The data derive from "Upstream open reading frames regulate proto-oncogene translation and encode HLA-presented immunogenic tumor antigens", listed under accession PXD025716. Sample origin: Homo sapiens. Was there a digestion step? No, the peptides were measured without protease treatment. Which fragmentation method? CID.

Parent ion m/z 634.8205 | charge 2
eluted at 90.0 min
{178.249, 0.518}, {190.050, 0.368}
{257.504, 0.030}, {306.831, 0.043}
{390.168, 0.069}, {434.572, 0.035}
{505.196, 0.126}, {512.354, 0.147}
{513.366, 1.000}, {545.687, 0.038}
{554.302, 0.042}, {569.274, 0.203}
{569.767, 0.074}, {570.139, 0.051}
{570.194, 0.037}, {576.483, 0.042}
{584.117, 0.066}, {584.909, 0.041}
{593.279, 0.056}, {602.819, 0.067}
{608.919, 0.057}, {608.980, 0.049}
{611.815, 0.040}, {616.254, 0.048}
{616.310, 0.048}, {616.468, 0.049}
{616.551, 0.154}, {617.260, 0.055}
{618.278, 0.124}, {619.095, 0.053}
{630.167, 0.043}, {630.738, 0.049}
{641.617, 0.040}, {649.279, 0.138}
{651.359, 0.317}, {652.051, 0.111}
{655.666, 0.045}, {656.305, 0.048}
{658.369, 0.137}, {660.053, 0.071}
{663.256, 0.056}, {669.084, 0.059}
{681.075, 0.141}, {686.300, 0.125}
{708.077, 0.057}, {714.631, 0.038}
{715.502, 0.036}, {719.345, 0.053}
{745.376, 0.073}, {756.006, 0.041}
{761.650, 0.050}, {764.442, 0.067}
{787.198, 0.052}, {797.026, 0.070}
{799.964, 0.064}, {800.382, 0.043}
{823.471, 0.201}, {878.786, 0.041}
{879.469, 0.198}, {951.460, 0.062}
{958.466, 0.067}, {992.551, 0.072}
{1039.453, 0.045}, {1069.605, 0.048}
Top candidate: M(ox)EIDIPHVWL - 99%
Elemental formula: C59H89N13O16S
Calculated monoisotopic mass: 1267.6271 Da
Precursor mass error: -0.5 ppm
Matched intensity: 21%
Bond coverage: 7 of 9
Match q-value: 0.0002
Source protein: Eukaryotic translation initiation factor 4 gamma 1 (EIF4G1, Q04637)
Observed mass: 1267.626 Da
Order taken from the database: M1-E2, H7-V8
Peak identities: 554.302 y4, 651.359 y5, 764.442 y6, 879.469 y7, 992.551 y8, 390.168 b3, 505.196 b4, 618.278 b5, 951.460 b8, 569.274 b9²⁺, 602.819 p-CH4SO²⁺